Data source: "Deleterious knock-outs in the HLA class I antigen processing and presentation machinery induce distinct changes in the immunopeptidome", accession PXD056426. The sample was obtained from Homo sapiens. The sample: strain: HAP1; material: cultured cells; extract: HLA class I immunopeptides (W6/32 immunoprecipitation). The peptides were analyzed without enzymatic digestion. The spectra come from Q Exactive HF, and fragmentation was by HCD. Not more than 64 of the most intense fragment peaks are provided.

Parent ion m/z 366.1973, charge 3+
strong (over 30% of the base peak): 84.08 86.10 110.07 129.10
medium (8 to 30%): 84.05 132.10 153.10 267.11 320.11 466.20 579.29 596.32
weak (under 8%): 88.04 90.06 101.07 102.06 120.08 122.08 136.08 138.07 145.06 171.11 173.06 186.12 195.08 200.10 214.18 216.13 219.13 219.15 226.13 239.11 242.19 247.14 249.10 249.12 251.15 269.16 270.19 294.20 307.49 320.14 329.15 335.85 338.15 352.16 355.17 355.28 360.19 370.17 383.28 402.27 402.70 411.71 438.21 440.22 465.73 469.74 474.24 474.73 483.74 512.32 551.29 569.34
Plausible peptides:
1. HEAQLKNGSL: firm
PTMs: none
Calculated mass: 1095.5673 Da
Matched intensity: 65%
Bonds covered: 6 of 9
Neutral mass: 1095.570 Da
Ions assigned: y1 132.10; y2 219.13; b2 267.11; b3 338.15; b4 466.20; b5 579.29; b2-H2O 249.10; b3-H2O 320.14; b7-NH3²⁺ 402.70; b9-H2O²⁺ 474.24; b9-NH3²⁺ 474.73; a2 239.11; a4 438.21; a5 551.29; p-H2O³⁺ 360.19; internal GS 145.06; internal AQ 200.10; internal LK 242.19; internal EAQ 329.15; E-H2O immonium 84.05; K-NH3 immonium 84.08; L/I immonium 86.10; Q immonium 101.07; E immonium 102.06; H immonium 110.07